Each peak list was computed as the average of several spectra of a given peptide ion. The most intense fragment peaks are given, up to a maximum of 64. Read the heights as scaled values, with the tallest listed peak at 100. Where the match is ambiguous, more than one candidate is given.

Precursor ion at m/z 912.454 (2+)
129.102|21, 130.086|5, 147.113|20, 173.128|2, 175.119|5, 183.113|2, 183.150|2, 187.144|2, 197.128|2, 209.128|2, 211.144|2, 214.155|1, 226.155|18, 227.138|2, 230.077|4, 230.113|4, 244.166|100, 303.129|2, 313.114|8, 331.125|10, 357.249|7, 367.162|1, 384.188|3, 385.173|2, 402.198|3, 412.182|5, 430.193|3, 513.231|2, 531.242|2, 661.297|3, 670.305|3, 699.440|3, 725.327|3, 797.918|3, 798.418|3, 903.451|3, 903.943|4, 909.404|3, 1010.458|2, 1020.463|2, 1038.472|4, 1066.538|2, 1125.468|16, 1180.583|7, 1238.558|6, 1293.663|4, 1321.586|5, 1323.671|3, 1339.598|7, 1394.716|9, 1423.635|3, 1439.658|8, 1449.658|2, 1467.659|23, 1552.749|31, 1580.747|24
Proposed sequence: GGDTVTLNETDLTQIPK with a sodium ion in place of a proton (+21.982 Da) (unlocalised) (almost certain)
Species: Escherichia coli
What each peak is:
129.102|21 (y1-H2O), 130.086|5 (y1-NH3), 147.113|20 (y1), 173.128|2 (?), 175.119|5 (?), 183.113|2 (?), 183.150|2 (int IP-CO), 187.144|2 (?), 197.128|2 (?), 209.128|2 (?), 211.144|2 (int IP), 214.155|1 (?), 226.155|18 (y2-H2O), 227.138|2 (y2-NH3), 230.077|4 (b3), 230.113|4 (int TQ), 244.166|100 (y2), 303.129|2 (a4), 313.114|8 (b4-H2O), 331.125|10 (b4), 357.249|7 (y3), 367.162|1 (?), 384.188|3 (?), 385.173|2 (?), 402.198|3 (a5), 412.182|5 (b5-H2O), 430.193|3 (b5), 513.231|2 (b6-H2O), 531.242|2 (b6), 661.297|3 (?), 670.305|3 (?), 699.440|3 (y6), 725.327|3 (?), 797.918|3 (y14(2+)), 798.418|3 (y14(2+) iso1), 903.451|3 (parent-H2O(2+)), 903.943|4 (parent-NH3(2+)), 909.404|3 (?), 1010.458|2 (?), 1020.463|2 (?), 1038.472|4 (?), 1066.538|2 (y9), 1125.468|16 (b11), 1180.583|7 (y10), 1238.558|6 (b12), 1293.663|4 (y11), 1321.586|5 (b13-H2O), 1323.671|3 (?), 1339.598|7 (b13), 1394.716|9 (y12), 1423.635|3 (?), 1439.658|8 (a14), 1449.658|2 (b14-H2O), 1467.659|23 (b14), 1552.749|31 (a15), 1580.747|24 (b15)

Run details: The origin of the sample is Escherichia coli. Precursors were fragmented using HCD.